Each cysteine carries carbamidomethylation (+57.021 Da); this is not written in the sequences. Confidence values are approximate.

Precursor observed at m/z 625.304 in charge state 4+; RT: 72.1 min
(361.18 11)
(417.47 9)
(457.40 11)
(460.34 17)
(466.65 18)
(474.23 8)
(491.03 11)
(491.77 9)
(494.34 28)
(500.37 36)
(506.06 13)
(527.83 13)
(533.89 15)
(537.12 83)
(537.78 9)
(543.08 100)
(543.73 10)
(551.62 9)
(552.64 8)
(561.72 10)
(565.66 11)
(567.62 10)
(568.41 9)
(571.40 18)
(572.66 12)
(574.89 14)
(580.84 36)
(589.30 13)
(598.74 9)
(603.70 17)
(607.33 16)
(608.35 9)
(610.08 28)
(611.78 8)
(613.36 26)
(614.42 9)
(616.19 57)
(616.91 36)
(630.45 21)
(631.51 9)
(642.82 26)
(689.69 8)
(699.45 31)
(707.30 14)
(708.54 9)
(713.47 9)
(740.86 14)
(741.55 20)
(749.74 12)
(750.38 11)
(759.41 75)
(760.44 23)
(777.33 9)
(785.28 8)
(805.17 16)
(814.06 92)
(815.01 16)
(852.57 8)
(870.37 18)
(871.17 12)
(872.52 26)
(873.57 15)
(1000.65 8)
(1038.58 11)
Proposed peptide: RDSDDATHSHQFTQIEGLVVDK (99%)
Calculated monoisotopic mass: 2497.1833 Da
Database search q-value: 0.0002
Organism: Staphylococcus aureus
Fragment assignments:
(361.18 11) "y_3"
(417.47 9) "?"
(457.40 11) "?"
(460.34 17) "y_4"
(466.65 18) "?"
(474.23 8) "b_4"
(491.03 11) "?"
(491.77 9) "?"
(494.34 28) "?"
(500.37 36) "b_13³⁺"
(506.06 13) "?"
(527.83 13) "?"
(533.89 15) "?"
(537.12 83) "?"
(537.78 9) "?"
(543.08 100) "b_14³⁺"
(543.73 10) "?"
(551.62 9) "?"
(552.64 8) "?"
(561.72 10) "b_10²⁺"
(565.66 11) "?"
(567.62 10) "?"
(568.41 9) "?"
(571.40 18) "?"
(572.66 12) "?"
(574.89 14) "?"
(580.84 36) "b_15³⁺"
(589.30 13) "b_5"
(598.74 9) "?"
(603.70 17) "?"
(607.33 16) "?"
(608.35 9) "?"
(610.08 28) "?"
(611.78 8) "?"
(613.36 26) "?"
(614.42 9) "?"
(616.19 57) "?"
(616.91 36) "b_11-H2O²⁺"
(630.45 21) "y_6"
(631.51 9) "y_6 iso1"
(642.82 26) "?"
(689.69 8) "?"
(699.45 31) "b_12²⁺"
(707.30 14) "?"
(708.54 9) "?"
(713.47 9) "?"
(740.86 14) "?"
(741.55 20) "?"
(749.74 12) "?"
(750.38 11) "?"
(759.41 75) "y_7"
(760.44 23) "y_7 iso1"
(777.33 9) "?"
(785.28 8) "?"
(805.17 16) "?"
(814.06 92) "b_14²⁺"
(815.01 16) "?"
(852.57 8) "?"
(870.37 18) "b_15²⁺ or a_8"
(871.17 12) "?"
(872.52 26) "y_8"
(873.57 15) "y_8 iso1"
(1000.65 8) "y_9"
(1038.58 11) "?"

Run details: The sample is from Staphylococcus aureus subsp. aureus str. Newman. Sample conditions: strain: Newman; material: cells; medium: chemically defined medium without methionine; treatment: methionine addition after methionine deprivation; dose: 10 mM methionine; time: 60 min after methionine addition; method: Orbitrap Elite, label-free. Proteolysis was carried out with trypsin. Fragmentation by CID. Fragment tolerance: 0.5 m/z.